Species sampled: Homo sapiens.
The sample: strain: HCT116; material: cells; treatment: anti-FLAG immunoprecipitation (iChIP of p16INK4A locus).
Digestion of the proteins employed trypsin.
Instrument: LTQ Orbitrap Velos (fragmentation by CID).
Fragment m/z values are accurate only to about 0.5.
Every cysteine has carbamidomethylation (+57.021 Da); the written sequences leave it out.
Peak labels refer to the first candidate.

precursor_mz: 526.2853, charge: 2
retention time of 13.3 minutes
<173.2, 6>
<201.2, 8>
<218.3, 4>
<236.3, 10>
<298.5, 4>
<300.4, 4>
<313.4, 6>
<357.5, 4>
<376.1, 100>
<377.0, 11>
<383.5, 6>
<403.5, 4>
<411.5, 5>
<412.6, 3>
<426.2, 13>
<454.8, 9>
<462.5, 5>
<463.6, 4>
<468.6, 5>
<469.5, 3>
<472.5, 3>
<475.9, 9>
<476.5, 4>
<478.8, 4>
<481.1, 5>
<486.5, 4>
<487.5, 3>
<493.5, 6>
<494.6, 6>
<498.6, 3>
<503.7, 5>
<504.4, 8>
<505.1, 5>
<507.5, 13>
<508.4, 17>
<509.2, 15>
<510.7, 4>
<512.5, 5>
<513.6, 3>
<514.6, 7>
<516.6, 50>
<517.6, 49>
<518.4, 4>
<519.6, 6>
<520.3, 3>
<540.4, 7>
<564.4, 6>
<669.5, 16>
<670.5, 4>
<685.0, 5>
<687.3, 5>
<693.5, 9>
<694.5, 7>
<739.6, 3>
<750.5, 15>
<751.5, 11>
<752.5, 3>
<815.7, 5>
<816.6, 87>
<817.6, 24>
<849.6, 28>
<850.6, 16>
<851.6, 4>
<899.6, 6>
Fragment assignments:
313.4	y2
540.4	y4
669.5	y5
816.6	y6
475.9	y7^2
236.3	b2
383.5	b3
512.5	b4
739.6	b6
899.6	b7
218.3	b2-18
670.5	y5 13C
817.6	y6 13C
Sequence: TK(+6.02)FENLCK(+6.02)
Assignment confidence: 99%
Mods: a heavy SILAC label on K2 and a heavy SILAC label on K8; Precursor mass error: -1.0 ppm; Bonds covered: 6 of 7; Observed mass: 1050.556 Da